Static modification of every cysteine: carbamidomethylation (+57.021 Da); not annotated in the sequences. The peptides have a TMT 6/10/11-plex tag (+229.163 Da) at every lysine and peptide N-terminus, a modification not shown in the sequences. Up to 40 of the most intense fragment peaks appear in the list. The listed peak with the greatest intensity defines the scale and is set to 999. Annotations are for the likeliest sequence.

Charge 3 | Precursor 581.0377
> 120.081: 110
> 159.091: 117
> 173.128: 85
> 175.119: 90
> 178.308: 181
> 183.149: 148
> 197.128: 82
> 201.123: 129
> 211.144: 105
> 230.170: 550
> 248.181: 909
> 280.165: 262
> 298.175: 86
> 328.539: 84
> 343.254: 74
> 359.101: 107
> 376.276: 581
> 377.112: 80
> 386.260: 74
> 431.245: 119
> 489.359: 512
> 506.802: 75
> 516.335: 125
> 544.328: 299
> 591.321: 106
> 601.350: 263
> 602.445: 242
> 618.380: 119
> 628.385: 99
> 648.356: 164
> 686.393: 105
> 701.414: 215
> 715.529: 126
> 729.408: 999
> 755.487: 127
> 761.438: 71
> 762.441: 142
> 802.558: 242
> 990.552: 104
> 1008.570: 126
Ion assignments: 376.276 (y1), 489.359 (y2), 602.445 (y3), 715.529 (y4), 802.558 (y5), 431.245 (b3), 544.328 (b4), 601.350 (b5), 729.408 (b6), 1008.570 (b9-H2O), 516.335 (a4), 701.414 (a6), 173.128 (internal LS-CO), 183.149 (internal PL-CO), 201.123 (internal LS), 211.144 (internal PL), 280.165 (internal PLS-H2O), 298.175 (internal PLS), 230.170 (tag ion)
Interpretation: SGGIGQPLSLLLK [near certain, 99%]
Mods: only the fixed ones | Elemental formula: C74[13C]8H143N17[15N]2O21 | Mass error: -0.1 ppm | Backbone bonds with an ion: 9 of 12 | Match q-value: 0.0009 | Species: Mus musculus | Precursor neutral mass: 1740.091 Da | Cleavage: one end was not made by the enzyme | Order not shown by the fragments: S1-G3, P7-L8

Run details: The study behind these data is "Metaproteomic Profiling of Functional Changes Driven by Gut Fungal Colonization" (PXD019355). Sample from Mus musculus. The sample: material: jejunal tissue. Digest: trypsin. Fragmentation was carried out by HCD, with Orbitrap Fusion Lumos as the instrument.